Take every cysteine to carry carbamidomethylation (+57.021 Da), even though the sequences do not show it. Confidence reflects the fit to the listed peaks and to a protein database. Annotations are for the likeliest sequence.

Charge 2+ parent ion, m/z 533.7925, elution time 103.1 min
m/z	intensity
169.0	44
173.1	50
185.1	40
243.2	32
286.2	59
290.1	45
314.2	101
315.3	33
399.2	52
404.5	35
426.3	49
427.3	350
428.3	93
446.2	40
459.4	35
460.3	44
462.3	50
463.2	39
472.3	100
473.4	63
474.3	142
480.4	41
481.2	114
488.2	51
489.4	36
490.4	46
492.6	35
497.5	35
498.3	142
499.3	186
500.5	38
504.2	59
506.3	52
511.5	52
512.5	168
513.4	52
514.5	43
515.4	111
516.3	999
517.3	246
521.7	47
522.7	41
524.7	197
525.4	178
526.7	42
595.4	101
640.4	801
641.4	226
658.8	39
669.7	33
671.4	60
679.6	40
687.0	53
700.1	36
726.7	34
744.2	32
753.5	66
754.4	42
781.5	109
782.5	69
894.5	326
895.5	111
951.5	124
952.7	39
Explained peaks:
* 173.1 = y_2
* 472.3 = y_5
* 640.4 = y_7
* 185.1 = b_2
* 314.2 = b_3
* 427.3 = b_4
* 595.4 = b_6
* 781.5 = b_8
* 894.5 = b_9
* 951.5 = b_10
* 506.3 = b_5-H2O
* 399.2 = a_4
* 524.7 = parent-H2O^2
* 428.3 = b_4+i
* 641.4 = y_7+i
* 782.5 = b_8+i
* 895.5 = b_9+i
* 952.7 = b_10+i
Proposed sequence: LAELPADALGP
Reliability: 99%
Other contenders: none
Theoretical neutral mass: 1065.5706 Da
Matched intensity: 43%
Bond coverage: 7 of 10
From protein: Insulin-like growth factor-binding protein complex acid labile subunit (IGFALS, P35858)
Residues: 470-480
Species: Homo sapiens
Cleavage: one end was not made by the enzyme
Residues the ladder does not order: L1-A2, P5-A6, D7-A8

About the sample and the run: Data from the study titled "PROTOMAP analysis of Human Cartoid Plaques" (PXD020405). organism=Homo sapiens. Conditions of this sample: material: carotid atherosclerotic plaque tissue; clinical group: carotid atherosclerosis; method: SDS-PAGE in-gel tryptic digest, label-free LC-MS/MS; fraction: gel band 2. Protein cleavage by trypsin. Tandem mass spectra were obtained by CID. The fragment scans are low resolution (about ±0.5 m/z).